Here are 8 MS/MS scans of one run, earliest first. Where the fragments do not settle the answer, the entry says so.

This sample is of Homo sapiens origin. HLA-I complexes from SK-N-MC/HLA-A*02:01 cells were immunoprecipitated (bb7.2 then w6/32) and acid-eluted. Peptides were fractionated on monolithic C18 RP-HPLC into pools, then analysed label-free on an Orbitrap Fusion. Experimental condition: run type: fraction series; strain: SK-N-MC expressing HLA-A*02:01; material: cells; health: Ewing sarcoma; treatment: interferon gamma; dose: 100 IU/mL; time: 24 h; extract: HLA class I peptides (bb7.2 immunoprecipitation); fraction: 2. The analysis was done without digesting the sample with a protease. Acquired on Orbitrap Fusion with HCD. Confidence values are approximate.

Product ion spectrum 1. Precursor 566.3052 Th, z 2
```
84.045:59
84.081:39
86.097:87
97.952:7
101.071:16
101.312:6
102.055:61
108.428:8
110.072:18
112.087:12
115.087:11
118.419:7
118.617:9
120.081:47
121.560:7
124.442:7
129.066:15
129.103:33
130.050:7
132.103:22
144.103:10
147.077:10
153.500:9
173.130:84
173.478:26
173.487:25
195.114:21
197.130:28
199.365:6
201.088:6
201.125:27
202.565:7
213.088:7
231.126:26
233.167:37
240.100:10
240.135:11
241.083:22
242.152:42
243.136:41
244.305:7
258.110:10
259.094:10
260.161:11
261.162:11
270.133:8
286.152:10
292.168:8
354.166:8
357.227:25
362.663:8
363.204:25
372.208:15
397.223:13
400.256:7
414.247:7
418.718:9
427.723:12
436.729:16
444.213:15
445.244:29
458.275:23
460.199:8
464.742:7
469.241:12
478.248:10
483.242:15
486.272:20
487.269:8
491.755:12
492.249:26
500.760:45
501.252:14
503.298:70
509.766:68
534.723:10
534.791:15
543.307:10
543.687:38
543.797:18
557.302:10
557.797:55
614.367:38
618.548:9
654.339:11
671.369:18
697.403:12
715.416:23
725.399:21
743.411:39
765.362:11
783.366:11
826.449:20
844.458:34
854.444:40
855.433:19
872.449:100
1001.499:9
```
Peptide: SLREKEEQL, probability 95%
Matched intensity: 53%
Residues whose order the peaks leave open: S1-L2
Peak labels: y1+ (132.103), y2+ (260.161), b2+ (201.125), b3+ (357.227), b4+ (486.272), b5+ (614.367), b6+ (743.411), b6++ (372.208), b7+ (872.449), b7++ (436.729), b8++ (500.760), y2-H2O+ (242.152), y2-NH3+ (243.136), b4-NH3+ (469.241), b6-H2O+ (725.399), b6-H2O++ (363.204), b7-H2O+ (854.444), b7-NH3+ (855.433), b7-H2O++ (427.723), b8-H2O++ (491.755), b8-NH3++ (492.249), a2+ (173.130), a4+ (458.275), a6+ (715.416), a7+ (844.458), precursor-H2O++ (557.302), precursor-NH3++ (557.797), internal REK (414.247), immonium E-H2O (84.045), immonium K-NH3 (84.081), immonium L/I (86.097), immonium Q (101.071), immonium E (102.055), immonium R-NH3 (112.087)

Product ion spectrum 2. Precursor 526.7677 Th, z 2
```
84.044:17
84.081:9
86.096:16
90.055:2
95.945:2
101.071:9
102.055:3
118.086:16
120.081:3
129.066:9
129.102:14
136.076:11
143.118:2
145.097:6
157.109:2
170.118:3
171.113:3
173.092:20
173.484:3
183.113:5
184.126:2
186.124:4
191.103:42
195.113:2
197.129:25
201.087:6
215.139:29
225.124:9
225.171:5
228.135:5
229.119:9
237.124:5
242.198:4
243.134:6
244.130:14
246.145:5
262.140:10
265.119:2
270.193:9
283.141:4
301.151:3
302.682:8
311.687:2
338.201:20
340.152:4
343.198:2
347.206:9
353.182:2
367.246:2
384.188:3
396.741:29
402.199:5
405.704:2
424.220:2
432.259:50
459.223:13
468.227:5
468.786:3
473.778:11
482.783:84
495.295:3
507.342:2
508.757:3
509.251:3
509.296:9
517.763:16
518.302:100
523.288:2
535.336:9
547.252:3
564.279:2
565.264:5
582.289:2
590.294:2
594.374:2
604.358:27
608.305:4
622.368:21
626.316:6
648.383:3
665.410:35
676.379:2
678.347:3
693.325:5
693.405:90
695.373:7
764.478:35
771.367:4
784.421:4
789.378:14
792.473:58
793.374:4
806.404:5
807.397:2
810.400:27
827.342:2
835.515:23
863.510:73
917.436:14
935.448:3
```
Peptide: EIDGKTYQV, probability 75%
Peak labels: y1+ (118.086), y2+ (246.145), y6+ (695.373), y7+ (810.400), y7++ (405.704), b2+ (243.134), b8+ (935.448), b8++ (468.227), y2-H2O+ (228.135), y2-NH3+ (229.119), y6-NH3+ (678.347), y7-NH3+ (793.374), b2-H2O+ (225.124), b3-H2O+ (340.152), b6-H2O+ (626.316), b7-H2O+ (789.378), b8-H2O+ (917.436), b8-H2O++ (459.223), a1+ (102.055), a2+ (215.139), precursor-H2O++ (517.763), immonium E-H2O (84.044), immonium K-NH3 (84.081), immonium L/I (86.096), immonium Q (101.071), immonium Y (136.076)
Probable second peptide in the scan: RLPPASAVATA (2+), giving y1+ (90.055), y2+ (191.103), y3+ (262.140), b2+ (270.193), b3+ (367.246), b5+ (535.336), b6+ (622.368), b7+ (693.405), y9+ (784.421), b8+ (792.473), b9+ (863.510)

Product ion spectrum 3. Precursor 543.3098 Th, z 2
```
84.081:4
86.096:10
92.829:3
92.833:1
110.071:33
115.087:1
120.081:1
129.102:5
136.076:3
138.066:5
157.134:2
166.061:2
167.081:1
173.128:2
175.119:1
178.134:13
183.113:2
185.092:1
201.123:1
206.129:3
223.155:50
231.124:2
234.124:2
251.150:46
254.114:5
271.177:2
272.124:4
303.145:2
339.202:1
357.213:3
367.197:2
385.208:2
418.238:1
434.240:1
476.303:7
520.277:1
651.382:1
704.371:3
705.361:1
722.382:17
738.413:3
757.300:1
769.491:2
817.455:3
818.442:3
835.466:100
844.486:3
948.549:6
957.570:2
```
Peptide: HLPSVTYLR, probability 55% / HLPSSIYRL, probability 30%
Peak labels, assuming the first: y1+ (175.119), y5+ (651.382), y6+ (738.413), y7+ (835.466), y7++ (418.238), y8+ (948.549), b2+ (251.150), y2-NH3+ (271.177), y3-NH3+ (434.240), y7-H2O+ (817.455), y7-NH3+ (818.442), a2+ (223.155), internal PS-H2O (167.081), internal VT-CO (173.128), internal VT-H2O (183.113), internal PS (185.092), internal VT (201.123), internal PSVT (385.208), immonium L/I (86.096), immonium H (110.071), immonium Y (136.076)

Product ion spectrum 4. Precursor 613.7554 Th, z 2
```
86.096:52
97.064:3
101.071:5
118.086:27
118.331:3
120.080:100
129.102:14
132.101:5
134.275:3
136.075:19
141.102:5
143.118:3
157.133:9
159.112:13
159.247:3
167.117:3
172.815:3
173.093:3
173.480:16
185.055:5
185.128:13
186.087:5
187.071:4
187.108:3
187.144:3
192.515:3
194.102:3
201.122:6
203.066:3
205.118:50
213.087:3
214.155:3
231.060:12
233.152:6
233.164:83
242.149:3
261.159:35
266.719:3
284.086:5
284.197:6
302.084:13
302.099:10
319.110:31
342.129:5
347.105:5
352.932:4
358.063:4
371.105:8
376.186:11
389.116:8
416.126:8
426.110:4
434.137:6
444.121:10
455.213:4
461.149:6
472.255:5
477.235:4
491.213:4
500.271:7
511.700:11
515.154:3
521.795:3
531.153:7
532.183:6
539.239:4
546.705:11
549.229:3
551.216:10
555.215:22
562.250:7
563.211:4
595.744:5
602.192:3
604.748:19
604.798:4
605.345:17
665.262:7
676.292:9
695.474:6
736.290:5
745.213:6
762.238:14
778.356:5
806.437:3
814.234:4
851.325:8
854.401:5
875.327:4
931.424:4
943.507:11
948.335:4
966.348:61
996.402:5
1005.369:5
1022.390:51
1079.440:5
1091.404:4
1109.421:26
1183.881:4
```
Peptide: FIDDM[Oxidation]NMPEV, probability 30% / FIDDMNM[Oxidation]PEV, probability 20%
Peak labels, assuming the first: y1+ (118.086), y6+ (736.290), y7+ (851.325), y8+ (966.348), y9+ (1079.440), b2+ (261.159), b3+ (376.186), b4+ (491.213), b9+ (1109.421), y8-H2O+ (948.335), b9-H2O+ (1091.404), a2+ (233.164), precursor-H2O++ (604.748), internal DD-CO (203.066), internal DD (231.060), immonium L/I (86.096), immonium F (120.080)

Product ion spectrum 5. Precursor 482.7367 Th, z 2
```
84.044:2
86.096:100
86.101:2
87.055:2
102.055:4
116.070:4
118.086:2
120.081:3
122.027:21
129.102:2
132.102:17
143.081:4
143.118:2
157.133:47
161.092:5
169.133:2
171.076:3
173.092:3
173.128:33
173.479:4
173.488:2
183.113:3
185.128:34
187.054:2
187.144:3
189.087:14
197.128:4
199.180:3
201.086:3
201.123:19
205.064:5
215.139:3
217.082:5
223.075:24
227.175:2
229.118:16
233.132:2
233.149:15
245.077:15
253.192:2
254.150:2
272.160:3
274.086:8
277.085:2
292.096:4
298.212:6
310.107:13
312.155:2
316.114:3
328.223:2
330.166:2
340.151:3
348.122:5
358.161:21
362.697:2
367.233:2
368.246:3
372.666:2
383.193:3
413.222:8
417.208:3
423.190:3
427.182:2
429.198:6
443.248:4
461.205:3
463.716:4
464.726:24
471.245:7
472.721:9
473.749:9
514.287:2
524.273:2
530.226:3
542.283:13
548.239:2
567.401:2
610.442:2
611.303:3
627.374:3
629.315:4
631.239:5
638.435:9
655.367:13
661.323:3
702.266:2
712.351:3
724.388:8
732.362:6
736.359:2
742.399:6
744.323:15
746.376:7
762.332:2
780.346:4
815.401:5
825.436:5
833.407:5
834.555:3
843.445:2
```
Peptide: ALLDEISTC, probability 95%
Matched intensity: 56%
Residues whose order the peaks leave open: A1-L2, D4-E5
Peak labels: y1+ (122.027), y2+ (223.075), y3+ (310.107), y4+ (423.190), y7+ (780.346), b2+ (185.128), b3+ (298.212), b5+ (542.283), b6+ (655.367), b7+ (742.399), b8+ (843.445), y2-H2O+ (205.064), y3-H2O+ (292.096), y7-H2O+ (762.332), b5-H2O+ (524.273), b7-H2O+ (724.388), b8-H2O+ (825.436), a2+ (157.133), a5+ (514.287), a6+ (627.374), internal ST-CO (161.092), internal ST-H2O (171.076), internal ST (189.087), internal LL-CO (199.180), internal DE-CO (217.082), internal LL (227.175), internal LD (229.118), internal DE (245.077), internal EIS-H2O (312.155), internal EIS (330.166), internal LDE-H2O (340.151), internal LDE (358.161), internal LLDE (471.245), immonium E-H2O (84.044), immonium L/I (86.096), immonium E (102.055)
Probable second peptide in the scan: SLAEM[Oxidation]IATL (2+), giving y1+ (132.102), b2+ (201.123), y2+ (233.149), b3+ (272.160), b5+ (548.239), b6+ (661.323), b7+ (732.362), b8+ (833.407)

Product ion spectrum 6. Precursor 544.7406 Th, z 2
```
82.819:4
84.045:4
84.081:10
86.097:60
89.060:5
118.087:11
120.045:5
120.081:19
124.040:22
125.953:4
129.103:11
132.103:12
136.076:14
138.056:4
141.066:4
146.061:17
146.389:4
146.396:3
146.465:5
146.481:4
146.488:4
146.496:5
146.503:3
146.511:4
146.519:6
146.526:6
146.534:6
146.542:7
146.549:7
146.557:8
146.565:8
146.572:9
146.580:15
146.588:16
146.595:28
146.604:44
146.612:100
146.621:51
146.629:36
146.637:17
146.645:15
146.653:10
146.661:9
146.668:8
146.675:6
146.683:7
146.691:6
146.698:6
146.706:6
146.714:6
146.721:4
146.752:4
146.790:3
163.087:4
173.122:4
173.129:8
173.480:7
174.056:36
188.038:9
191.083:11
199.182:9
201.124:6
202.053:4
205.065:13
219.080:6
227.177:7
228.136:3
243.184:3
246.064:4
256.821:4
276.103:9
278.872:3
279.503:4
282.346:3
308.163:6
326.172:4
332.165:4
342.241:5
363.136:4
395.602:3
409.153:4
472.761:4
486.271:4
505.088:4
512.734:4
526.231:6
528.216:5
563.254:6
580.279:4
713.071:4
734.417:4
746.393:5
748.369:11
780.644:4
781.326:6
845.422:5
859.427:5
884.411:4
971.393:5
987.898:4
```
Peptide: none found

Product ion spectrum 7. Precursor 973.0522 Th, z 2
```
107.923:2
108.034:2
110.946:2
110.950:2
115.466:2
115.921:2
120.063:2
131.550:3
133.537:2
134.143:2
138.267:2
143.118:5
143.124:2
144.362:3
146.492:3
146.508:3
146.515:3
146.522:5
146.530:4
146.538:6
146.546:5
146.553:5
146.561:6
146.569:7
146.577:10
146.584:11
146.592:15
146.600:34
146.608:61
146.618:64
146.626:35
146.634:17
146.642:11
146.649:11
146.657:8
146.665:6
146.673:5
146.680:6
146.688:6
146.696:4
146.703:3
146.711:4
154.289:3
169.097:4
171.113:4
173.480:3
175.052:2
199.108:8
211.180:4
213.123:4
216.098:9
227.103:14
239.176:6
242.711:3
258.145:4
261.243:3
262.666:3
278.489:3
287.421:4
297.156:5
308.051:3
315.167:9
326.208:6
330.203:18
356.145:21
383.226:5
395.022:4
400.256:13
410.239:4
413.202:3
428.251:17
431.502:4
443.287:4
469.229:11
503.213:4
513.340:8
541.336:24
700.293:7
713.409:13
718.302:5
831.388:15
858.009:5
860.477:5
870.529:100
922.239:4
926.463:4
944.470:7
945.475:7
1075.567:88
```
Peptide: unassigned

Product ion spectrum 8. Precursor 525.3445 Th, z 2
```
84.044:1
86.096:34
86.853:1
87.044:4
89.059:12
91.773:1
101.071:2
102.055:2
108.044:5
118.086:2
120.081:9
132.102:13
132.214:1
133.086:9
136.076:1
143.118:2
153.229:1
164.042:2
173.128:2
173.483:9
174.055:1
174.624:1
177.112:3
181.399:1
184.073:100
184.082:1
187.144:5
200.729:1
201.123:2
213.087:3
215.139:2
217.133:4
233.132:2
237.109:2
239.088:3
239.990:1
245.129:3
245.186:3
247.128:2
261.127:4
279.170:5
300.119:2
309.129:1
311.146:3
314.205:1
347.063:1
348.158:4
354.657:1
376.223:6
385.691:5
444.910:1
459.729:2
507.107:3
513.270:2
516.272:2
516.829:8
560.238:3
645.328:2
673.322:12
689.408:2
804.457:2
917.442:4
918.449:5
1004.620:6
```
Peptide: no peptide assigned
A peptide near this m/z would explain some peaks: M[Oxidation]ISPDLPFL (2+), giving y1+ (132.102), b2+ (261.127), y2+ (279.170), b3+ (348.158), y3+ (376.223), b5+ (560.238), b6+ (673.322), b8+ (917.442)